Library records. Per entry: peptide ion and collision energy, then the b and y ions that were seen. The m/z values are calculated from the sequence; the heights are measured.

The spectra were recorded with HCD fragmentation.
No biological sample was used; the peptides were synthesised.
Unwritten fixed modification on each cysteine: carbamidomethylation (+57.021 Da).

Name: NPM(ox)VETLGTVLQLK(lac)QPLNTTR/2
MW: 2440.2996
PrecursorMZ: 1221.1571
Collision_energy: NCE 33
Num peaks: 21
175.12 25 y(1)
212.10 33 b(2)
359.14 54 b(3)
377.21 13 y(3)
458.21 31 b(4)
491.26 20 y(4)
587.25 11 b(5)
688.30 10 b(6)
701.39 100 y(6)
829.45 39 y(7)
858.40 8 b(8)
1029.57 49 y(8)
1142.65 42 y(9)
1270.71 43 y(10)
1383.80 71 y(11)
1482.86 43 y(12)
1583.91 21 y(13)
1640.93 97 y(14)
1754.02 25 y(15)
1855.06 29 y(16)
1984.11 20 y(17)

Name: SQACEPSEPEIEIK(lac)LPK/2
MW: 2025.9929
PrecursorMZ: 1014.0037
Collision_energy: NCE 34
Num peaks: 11
147.11 15 y(1)
216.10 100 b(2)
244.17 39 y(2)
287.14 50 b(3)
357.25 8 y(3)
557.37 20 y(4)
670.45 14 y(5)
799.49 12 y(6)
912.58 10 y(7)
1138.67 35 y(9)
1451.80 33 y(12)

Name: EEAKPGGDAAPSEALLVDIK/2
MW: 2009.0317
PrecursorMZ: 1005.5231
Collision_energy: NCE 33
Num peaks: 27
147.11 26 y(1)
259.09 30 b(2)
260.20 40 y(2)
330.13 20 b(3)
375.22 25 y(3)
458.22 5 b(4)
474.29 22 y(4)
587.38 16 y(5)
655.80 13 b(14)++
700.46 6 y(6)
712.34 4 b(15)++
771.50 7 y(7)
776.91 13 y(16)++
784.35 8 b(8)
840.96 17 y(17)++
855.38 5 b(9)
926.42 21 b(10)
1084.62 59 y(10)
1155.66 9 y(11)
1226.70 15 y(12)
1310.59 12 b(14)
1398.75 7 y(14)
1423.67 13 b(15)
1455.77 7 y(15)
1536.75 9 b(16)
1552.82 100 y(16)
1750.85 13 b(18)

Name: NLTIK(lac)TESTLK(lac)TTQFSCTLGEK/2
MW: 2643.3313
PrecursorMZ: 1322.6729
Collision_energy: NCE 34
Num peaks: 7
147.11 16 y(1)
228.13 100 b(2)
329.18 43 b(3)
333.18 40 y(3)
442.27 10 b(4)
446.26 25 y(4)
547.31 12 y(5)

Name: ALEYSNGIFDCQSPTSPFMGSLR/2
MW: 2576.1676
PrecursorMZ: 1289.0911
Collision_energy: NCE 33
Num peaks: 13
175.12 58 y(1)
185.13 36 b(2)
314.17 36 b(3)
432.26 36 y(4)
563.30 21 y(5)
807.42 90 y(7)
894.45 47 y(8)
1092.55 100 y(10)
1179.58 65 y(11)
1467.67 40 y(13)
1582.68 48 b(14)
1582.70 48 y(14)
1729.77 66 y(15)

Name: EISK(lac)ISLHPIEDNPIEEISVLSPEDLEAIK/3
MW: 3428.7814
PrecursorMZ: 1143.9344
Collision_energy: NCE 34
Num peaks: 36
147.11 12 y(1)
243.13 12 b(2)
260.20 6 y(2)
330.17 4 b(3)
331.23 14 y(3)
460.28 14 y(4)
530.28 10 b(4)
573.36 16 y(5)
643.37 7 b(5)
688.39 9 y(6)
717.88 4 b(12)++
730.40 2 b(6)
774.90 21 b(13)++
817.43 4 y(7)
823.43 18 b(14)++
879.97 4 b(15)++
914.48 79 y(8)
944.49 7 b(16)++
980.54 20 b(8)
1001.51 100 y(9)
1009.01 7 b(17)++
1077.59 3 b(9)
1114.60 65 y(10)
1190.68 8 b(10)
1213.67 19 y(11)
1300.70 55 y(12)
1319.72 6 b(11)
1413.78 8 y(13)
1434.75 7 b(12)
1542.83 4 y(14)
1548.79 45 b(13)
1550.82 15 y(27)++
1645.84 3 b(14)
1671.87 6 y(15)
1758.93 10 b(15)
1887.97 2 b(16)